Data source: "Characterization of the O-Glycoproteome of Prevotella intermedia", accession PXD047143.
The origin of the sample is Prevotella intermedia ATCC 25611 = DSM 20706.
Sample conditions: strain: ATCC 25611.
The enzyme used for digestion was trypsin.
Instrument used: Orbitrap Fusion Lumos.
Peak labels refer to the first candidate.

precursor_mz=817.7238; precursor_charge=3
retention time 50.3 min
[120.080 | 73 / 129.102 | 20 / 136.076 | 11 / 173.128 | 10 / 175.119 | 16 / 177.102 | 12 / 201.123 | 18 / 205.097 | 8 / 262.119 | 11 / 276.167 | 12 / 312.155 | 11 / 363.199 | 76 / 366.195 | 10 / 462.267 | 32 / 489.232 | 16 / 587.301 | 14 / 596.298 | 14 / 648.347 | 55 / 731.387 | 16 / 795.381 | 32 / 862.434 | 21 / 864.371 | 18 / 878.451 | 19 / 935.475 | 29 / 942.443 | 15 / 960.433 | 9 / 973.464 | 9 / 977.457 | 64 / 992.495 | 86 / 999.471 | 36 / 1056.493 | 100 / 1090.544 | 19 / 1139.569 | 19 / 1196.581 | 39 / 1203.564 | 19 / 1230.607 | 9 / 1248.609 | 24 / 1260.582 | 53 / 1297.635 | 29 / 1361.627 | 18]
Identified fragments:
120.08: imm F
173.13: a2
175.12: y1
177.10: int GF-CO
201.12: b2
205.10: int GF
262.12: int GFG
276.17: y2
312.16: b3-H2O
363.20: y3
462.27: y4
489.23: b8++
587.30: b5
596.30: b10++
648.35: y5
731.39: y6-CH4SO
795.38: y6
862.43: b7
878.45: y7-CH4SO
935.48: y8-CH4SO
942.44: y7
960.43: b8-NH3
977.46: b8
992.50: y9-CH4SO
999.47: y8
1056.49: y9
1090.54: b9
1139.57: y10-CH4SO
1196.58: y11-CH4SO
1203.56: y10
1230.61: b11-H2O
1248.61: b11
1260.58: y11
1297.64: y12-CH4SO
1361.63: y12
Hits: {"ISEKEFQDLTGFGGFM(ox)WVSTR": "very high"}
Formula: C111H163N27O34S
Mass error: -3.3 ppm
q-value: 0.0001